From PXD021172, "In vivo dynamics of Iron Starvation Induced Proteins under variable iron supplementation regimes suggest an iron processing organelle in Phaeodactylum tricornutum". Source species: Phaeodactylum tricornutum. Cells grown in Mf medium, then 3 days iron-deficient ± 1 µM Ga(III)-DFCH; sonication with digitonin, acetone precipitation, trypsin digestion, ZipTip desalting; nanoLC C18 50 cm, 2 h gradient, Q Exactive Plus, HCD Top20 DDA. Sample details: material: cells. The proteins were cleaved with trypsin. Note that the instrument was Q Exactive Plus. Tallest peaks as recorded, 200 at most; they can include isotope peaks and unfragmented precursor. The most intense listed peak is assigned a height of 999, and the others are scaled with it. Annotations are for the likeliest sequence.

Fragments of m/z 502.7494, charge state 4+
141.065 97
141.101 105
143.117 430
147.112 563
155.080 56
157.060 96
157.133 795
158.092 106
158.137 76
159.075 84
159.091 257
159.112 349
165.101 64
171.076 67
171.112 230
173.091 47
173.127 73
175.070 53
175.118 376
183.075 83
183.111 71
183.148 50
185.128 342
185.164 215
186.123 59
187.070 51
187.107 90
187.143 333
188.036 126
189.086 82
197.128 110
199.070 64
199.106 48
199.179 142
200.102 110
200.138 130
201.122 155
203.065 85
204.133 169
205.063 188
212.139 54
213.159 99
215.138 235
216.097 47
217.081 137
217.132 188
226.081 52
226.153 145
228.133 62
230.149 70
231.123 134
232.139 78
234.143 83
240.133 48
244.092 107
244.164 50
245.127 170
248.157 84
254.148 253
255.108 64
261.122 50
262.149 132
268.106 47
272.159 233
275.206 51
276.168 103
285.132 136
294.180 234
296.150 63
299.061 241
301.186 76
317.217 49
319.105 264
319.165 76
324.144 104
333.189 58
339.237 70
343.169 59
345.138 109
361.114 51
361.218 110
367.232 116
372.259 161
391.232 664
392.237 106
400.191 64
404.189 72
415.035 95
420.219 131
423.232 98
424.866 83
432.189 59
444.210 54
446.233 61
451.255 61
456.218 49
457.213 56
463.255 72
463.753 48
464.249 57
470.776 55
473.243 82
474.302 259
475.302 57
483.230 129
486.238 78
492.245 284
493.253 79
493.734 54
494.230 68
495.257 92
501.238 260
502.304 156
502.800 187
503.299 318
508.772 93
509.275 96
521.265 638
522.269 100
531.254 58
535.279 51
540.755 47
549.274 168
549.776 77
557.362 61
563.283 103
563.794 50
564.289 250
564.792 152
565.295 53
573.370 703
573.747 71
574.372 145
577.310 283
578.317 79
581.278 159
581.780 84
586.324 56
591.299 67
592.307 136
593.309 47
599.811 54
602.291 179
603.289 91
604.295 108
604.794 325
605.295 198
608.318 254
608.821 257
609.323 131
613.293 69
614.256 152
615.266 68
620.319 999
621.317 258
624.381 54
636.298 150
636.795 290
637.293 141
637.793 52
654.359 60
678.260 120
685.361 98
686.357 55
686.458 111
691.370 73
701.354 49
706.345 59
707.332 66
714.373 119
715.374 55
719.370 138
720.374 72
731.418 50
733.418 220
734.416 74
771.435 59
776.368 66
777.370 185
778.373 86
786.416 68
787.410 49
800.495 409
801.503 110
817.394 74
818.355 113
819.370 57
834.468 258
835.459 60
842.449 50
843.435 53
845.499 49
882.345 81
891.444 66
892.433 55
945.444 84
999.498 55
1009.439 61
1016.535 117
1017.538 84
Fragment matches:
ion	m/z
y1	147.11
immonium W	159.09
b2	276.17
y2	294.18
y3	391.23
y3+i	392.24
b9-NH3^2	444.21
y7-CH4SO^2	463.26
y7-CH4SO^2+i	463.75
a4	464.25
b4	492.25
b4+i	493.25
y7^2	495.26
y9-CH4SO^2	549.27
y9-CH4SO^2+i	549.78
b5	563.28
y4	577.31
y4+i	578.32
y9^2	581.28
y9^2+i	581.78
b6-H2O	602.29
b6-H2O+i	603.29
y10-H2O^2	636.30
y10-NH3^2	636.80
y10-NH3^2+i	637.29
y10-NH3^2+2i	637.79
b7-H2O	701.35
b13-H2O^2	707.33
y5	714.37
y5+i	715.37
b7	719.37
b7+i	720.37
Candidates:
1. KFTDAGVQGDM[+15.9949]KHWPFK [confident, 99%]
Modifications: oxidation on M11 | Molecular formula: C92H134N24O25S | Share of listed intensity explained: 19% | Bond coverage: 11 of 16 | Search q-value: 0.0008 | Protein: Protein heat shock protein Hsp70 (HSP70A, B7FQ84) | Residues: 78-94 | Organism: Phaeodactylum tricornutum